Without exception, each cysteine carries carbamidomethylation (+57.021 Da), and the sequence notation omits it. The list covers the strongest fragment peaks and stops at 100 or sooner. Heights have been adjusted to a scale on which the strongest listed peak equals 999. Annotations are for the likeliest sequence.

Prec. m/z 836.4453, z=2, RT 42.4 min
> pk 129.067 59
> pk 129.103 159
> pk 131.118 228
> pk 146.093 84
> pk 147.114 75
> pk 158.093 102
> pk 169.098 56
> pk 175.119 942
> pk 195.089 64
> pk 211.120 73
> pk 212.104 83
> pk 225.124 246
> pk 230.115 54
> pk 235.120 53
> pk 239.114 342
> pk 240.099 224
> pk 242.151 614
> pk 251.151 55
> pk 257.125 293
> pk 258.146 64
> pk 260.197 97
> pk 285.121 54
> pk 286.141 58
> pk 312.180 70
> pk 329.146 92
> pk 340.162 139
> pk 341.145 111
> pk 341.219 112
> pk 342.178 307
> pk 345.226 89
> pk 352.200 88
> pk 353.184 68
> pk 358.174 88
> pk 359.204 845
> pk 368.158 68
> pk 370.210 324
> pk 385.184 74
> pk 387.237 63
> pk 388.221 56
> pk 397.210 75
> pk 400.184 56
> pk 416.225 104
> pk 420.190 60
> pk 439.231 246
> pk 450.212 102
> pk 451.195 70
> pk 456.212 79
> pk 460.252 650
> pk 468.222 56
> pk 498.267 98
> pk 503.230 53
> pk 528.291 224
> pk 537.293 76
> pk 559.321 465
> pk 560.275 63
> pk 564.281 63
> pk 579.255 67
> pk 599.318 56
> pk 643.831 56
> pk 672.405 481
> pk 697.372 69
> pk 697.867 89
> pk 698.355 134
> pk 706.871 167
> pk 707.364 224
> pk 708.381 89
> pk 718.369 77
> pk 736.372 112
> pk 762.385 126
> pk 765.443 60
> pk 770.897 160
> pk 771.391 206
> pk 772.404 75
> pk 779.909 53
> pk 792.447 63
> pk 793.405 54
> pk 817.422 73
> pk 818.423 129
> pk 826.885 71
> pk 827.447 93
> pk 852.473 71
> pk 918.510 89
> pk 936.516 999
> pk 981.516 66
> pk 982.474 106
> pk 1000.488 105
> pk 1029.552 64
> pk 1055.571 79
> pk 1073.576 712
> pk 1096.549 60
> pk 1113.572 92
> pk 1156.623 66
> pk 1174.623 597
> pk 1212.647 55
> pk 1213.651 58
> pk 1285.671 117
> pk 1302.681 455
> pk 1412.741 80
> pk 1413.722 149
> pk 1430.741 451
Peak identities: y1-17 158.093, y1 175.119, int(TH-28) 211.120, int(QT-18) 212.104, b2-17 225.124, int(QT) 230.115, int(TH) 239.114, b2 242.151, int(QQ) 257.125, int(TPS) 286.141, int(THT) 340.162, y3-17 342.178, b3-18 352.200, b3-17 353.184, int(QQT) 358.174, y3 359.204, b3 370.210, int(QQQ) 385.184, y4 460.252, int(QTHT) 468.222, b4 498.267, int(THTY) 503.230, y9-18^2 528.291, y9^2 537.293, y5 559.321, b5 599.318, y6 672.405, y12-18^2 706.871, y12-17^2 707.364, a6 708.381, b6-18 718.369, b6 736.372, y13-18^2 770.897, y13-17^2 771.391, y13^2 779.909, prec-18^2 827.447, y8-18 918.510, y8 936.516, b8-18 982.474, b8 1000.488, y9-18 1055.571, y9 1073.576, b9-17 1096.549, b9 1113.572, y10-18 1156.623, y10 1174.623, b10 1212.647, b10 isotope 1213.651, y11 1302.681, y12-18 1412.741, y12-17 1413.722, y12 1430.741
Best hit: IQQQTHTYIVTPSR
Confidence: 99%
Monoisotopic mass: 1670.8740 Da
Matched intensity: 74%
Cleavages seen: 11 of 13
Precursor neutral mass: 1670.876 Da

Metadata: Sample source (organism): Homo sapiens. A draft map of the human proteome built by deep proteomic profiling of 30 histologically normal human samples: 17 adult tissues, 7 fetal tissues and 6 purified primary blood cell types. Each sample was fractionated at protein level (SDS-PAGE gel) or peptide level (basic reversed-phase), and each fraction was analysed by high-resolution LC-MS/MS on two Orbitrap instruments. Experimental condition: clinical group: histologically normal; time: fetal; material: brain; extract: basic reversed-phase peptide fractionation; method: basic reversed-phase fractionation, LTQ Orbitrap Elite; fraction: 07. Proteins were cut into peptides with trypsin. The fragments were produced by HCD.